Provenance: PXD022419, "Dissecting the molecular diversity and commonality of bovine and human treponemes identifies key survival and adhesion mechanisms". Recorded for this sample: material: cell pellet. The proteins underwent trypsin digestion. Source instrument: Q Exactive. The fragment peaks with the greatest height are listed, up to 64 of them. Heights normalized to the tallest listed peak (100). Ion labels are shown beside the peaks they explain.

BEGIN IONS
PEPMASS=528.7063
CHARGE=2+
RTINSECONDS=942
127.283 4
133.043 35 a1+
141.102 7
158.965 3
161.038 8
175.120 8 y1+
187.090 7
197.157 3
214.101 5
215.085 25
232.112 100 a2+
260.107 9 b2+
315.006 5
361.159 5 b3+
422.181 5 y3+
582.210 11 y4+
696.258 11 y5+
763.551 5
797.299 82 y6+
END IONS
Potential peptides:
- C(+57.02)VTNC(+57.02)SC(+57.02)R (confidence 0.99)
Formula: C37H65N15O15S3
Cleavages seen: 5 of 7
From protein: Ion-translocating oxidoreductase complex subunit C (rnfC, A0AA87NSQ2)
Protein positions: 380-387
Observed mass: 1055.398 Da
Stretches of unproven order: C1-V2, S6-C7